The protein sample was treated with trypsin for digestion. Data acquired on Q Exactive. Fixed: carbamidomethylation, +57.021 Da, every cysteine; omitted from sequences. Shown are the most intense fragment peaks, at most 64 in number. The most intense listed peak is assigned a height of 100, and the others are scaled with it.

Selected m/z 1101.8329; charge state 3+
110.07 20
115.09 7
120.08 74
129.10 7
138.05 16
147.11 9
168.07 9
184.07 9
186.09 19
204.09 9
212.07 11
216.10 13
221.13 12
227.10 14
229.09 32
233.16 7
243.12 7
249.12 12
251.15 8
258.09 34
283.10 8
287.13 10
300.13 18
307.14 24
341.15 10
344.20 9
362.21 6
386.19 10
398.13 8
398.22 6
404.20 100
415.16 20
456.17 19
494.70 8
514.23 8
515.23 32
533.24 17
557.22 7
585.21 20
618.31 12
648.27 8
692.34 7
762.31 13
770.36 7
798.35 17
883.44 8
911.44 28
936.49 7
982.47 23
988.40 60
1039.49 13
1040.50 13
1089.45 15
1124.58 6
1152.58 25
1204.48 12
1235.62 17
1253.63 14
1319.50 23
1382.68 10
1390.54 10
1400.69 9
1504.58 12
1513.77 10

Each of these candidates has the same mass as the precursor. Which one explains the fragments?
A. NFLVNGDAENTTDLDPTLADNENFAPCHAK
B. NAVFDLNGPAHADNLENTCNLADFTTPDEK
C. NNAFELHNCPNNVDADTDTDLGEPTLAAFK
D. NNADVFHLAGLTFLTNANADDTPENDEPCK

D

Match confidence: near certain, 99%
Peak labels: 110.07 (H immonium); 120.08 (F immonium); 129.10 (y1-H2O); 147.11 (y1); 186.09 (int(NA)); 212.07 (b2-NH3); 216.10 (int(TN)); 221.13 (int(TF-CO)); 227.10 (int(PE)); 229.09 (b2); 249.12 (int(TF)); 251.15 (int(HL)); 258.09 (int(PC)); 283.10 (b3-NH3); 287.13 (int(TNA)); 300.13 (b3); 307.14 (y2); 341.15 (int(PEN)); 344.20 (int(LTF-H2O)); 362.21 (int(LTF)); 386.19 (y3-H2O); 398.13 (b4-NH3); 398.22 (int(FHL)); 404.20 (y3); 415.16 (b4); 456.17 (int(PEND)); 494.70 (y8++); 514.23 (b5); 515.23 (y4-H2O); 533.24 (y4); 585.21 (int(PENDE)); 618.31 (b12-H2O++); 648.27 (y5); 692.34 (b13-NH3++); 762.31 (y6); 770.36 (a7); 798.35 (b7); 883.44 (a8); 911.44 (b8); 982.47 (b9); 988.40 (y8); 1039.49 (b10); 1040.50 (b10 isotope); 1089.45 (y9); 1124.58 (a11); 1152.58 (b11); 1204.48 (y10); 1235.62 (b12-H2O); 1253.63 (b12); 1319.50 (y11); 1382.68 (b13-H2O); 1390.54 (y12); 1400.69 (b13); 1504.58 (y13); 1513.77 (b14)